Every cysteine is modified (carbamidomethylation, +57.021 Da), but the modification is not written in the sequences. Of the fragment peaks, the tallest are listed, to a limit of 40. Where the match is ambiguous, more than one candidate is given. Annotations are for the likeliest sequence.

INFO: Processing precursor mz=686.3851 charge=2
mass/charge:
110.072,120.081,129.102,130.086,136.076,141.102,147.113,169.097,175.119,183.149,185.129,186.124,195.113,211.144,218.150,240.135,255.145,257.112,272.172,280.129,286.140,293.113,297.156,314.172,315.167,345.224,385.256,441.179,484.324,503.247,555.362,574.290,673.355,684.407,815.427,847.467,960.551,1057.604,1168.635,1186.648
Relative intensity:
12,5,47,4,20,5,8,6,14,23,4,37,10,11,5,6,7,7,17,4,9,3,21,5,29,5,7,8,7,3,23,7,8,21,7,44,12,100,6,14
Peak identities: 175.119 -> y_1 +R, 272.172 -> y_2 +P, 385.256 -> y_3 +I, 484.324 -> y_4 +V, 555.362 -> y_5 +A, 684.407 -> y_6 +E, 847.467 -> y_7 +Y, 960.551 -> y_8 +I, 1057.604 -> y_9 +P, 1186.648 -> y_10 +E, 186.124 -> b_2 +GK, 315.167 -> b_3 +E, 255.145 -> y_2-NH3, 1168.635 -> y_10-H2O, 169.097 -> b_2-NH3, 297.156 -> b_3-H2O, 183.149 -> PI-CO internal, 211.144 -> PI internal, 293.113 -> YE internal, 503.247 -> EPIY internal, 574.290 -> PIYEA internal, 673.355 -> PIYEAV internal, 136.076 -> imm. Y
Match: GKEPIYEAVIPR (99%)
Theoretical neutral mass: 1370.7558 Da
Backbone bonds with an ion: 10 of 11
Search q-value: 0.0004
Precursor neutral mass: 1370.756 Da

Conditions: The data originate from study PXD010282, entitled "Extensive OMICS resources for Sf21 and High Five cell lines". Species listed for the study: Spodoptera frugiperda and Trichoplusia ni. The sample: strain: Sf21; material: cells; extract: tryptic peptides, high pH reversed-phase prefractionated; method: MaxQuant Andromeda peak list, HCD FTMS. enzyme=trypsin. Multiply charged fragments may be listed at their singly charged m/z, since the data were charge-deconvoluted.